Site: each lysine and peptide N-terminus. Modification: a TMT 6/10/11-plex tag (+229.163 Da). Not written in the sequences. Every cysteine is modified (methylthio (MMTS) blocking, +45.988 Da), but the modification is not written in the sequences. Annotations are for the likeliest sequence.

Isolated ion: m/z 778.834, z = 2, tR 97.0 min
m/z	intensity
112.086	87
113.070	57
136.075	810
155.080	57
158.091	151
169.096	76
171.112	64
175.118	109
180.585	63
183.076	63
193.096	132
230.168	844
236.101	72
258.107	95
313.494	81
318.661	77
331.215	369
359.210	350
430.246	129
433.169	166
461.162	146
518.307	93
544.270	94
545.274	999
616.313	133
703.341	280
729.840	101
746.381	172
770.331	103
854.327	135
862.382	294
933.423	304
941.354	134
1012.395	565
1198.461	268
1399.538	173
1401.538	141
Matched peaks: y1 +R = 175.118; y8 = 854.327; y9 +S = 941.354; y10 +A = 1012.395; y12 +AD = 1198.461; b1 +E = 359.210; b2 +A = 430.246; b3 +D = 545.274; b4 +A = 616.313; b5 +S = 703.341; y1-NH3 = 158.091; a1 = 331.215; internal ADA = 258.107; immonium R-NH3 = 112.086; cleaved tag = 230.168
Assignment: EADASPSSAGMCR [99%]
Molecular formula: C57[13C]4H102N17[15N]O23S3
Matched intensity: 58%
Bonds covered: 6 of 12
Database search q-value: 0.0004
Order not shown by the fragments: P6-C12

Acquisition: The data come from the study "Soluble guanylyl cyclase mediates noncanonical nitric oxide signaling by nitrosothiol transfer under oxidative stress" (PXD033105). Species in the dataset: Mus musculus and Rattus norvegicus. The proteins were cleaved with trypsin. Acquisition instrument: Q Exactive HF.